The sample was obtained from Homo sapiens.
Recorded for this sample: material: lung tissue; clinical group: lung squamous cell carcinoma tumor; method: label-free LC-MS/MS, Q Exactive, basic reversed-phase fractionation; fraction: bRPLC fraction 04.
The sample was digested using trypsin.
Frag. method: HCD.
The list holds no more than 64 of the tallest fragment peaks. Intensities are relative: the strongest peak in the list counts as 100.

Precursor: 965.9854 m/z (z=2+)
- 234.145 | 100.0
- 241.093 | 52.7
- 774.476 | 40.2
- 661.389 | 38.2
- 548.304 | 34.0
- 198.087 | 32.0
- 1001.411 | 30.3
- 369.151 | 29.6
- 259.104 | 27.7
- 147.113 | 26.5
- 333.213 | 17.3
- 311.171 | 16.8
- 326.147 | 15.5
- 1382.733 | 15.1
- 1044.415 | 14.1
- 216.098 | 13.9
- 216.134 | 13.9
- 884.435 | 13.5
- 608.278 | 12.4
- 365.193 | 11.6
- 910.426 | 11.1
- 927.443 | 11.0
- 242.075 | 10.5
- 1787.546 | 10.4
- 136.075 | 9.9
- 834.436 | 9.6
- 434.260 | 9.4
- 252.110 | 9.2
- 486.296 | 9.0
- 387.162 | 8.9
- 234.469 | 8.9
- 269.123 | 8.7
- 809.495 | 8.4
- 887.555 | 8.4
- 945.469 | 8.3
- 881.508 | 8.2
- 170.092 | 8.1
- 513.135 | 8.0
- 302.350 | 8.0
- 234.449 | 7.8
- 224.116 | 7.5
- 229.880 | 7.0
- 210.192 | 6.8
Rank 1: [Carbamyl]-GGTQYDQNHIILNTVSK [firm]
Molecular formula: C82H131N25O29
Monoisotopic mass: 1929.9545 Da
Matched intensity: 67%
Backbone bonds with an ion: 10 of 16
From protein: Beta/gamma crystallin domain-containing protein 1 (CRYBG1, Q9Y4K1)
Taxon: Homo sapiens
Ion assignments: 136.075 = imm Y, 147.113 = y1, 198.087 = internal NT-18, 216.098 = internal NT, 216.134 = y2-18, 224.116 = internal NH-28, 234.145 = y2, 241.093 = b3-18, 252.110 = internal NH, 259.104 = b3, 333.213 = y3, 365.193 = internal NHI, 369.151 = b4-18, 387.162 = b4, 434.260 = y4, 548.304 = y5, 661.389 = y6, 774.476 = y7, 887.555 = y8, 1044.415 = b9